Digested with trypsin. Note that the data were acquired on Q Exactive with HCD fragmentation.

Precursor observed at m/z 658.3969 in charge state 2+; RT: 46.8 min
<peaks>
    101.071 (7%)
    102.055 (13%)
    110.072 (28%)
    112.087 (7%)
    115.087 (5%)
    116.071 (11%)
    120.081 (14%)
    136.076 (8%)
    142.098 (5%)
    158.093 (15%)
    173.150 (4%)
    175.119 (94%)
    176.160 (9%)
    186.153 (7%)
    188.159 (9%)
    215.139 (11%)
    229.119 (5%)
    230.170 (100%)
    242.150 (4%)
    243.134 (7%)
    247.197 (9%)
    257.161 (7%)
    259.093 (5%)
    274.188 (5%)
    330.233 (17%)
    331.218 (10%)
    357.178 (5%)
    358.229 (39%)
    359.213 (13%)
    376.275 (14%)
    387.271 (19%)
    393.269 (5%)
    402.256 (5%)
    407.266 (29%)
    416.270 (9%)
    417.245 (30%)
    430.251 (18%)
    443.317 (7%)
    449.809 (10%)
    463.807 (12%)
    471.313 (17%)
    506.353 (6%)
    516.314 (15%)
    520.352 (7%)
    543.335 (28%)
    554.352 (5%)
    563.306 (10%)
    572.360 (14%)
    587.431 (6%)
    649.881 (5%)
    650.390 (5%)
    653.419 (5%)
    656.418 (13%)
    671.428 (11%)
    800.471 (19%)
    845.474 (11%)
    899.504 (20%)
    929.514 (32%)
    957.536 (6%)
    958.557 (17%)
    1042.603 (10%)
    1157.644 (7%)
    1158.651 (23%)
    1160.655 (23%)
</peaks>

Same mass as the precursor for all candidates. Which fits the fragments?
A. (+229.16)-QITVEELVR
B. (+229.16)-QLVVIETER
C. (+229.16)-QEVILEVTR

(+229.16)-QITVEELVR, option A. Matches (b and y ions) = 13 for A, 5 for B and 3 for C.

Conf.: 0.90
Peak assignments: 101.071 -> imm(Q), 102.055 -> imm(E), 112.087 -> imm(R-NH3), 158.093 -> y1-NH3, 175.119 -> y1, 230.170 -> whole tag, 257.161 -> y2-NH3, 274.188 -> y2, 330.233 -> a1, 358.229 -> b1, 387.271 -> y3, 443.317 -> a2, 471.313 -> b2, 516.314 -> y4, 554.352 -> b3-H2O, 572.360 -> b3, 649.881 -> p-NH3^2+, 653.419 -> b4-H2O, 671.428 -> b4, 800.471 -> b5, 845.474 -> y7, 929.514 -> b6, 958.557 -> y8, 1042.603 -> b7